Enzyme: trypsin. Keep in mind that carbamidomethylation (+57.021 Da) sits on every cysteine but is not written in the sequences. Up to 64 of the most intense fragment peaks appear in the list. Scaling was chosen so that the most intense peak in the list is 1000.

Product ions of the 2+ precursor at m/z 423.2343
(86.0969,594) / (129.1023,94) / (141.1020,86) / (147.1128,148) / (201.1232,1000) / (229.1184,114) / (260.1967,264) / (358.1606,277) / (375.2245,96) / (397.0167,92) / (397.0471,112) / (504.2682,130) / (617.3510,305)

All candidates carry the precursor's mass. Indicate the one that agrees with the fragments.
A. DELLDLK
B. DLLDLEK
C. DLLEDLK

Which one? C, DLLEDLK. Matched b and y ion counts: 4 for A, 4 for B and 6 for C.

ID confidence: 99%
Fragment annotation:
  86.0969 imm(L/I)
  129.1023 y1-H2O
  147.1128 y1
  201.1232 a2
  229.1184 b2
  260.1967 y2
  358.1606 LED internal
  375.2245 y3
  504.2682 y4
  617.3510 y5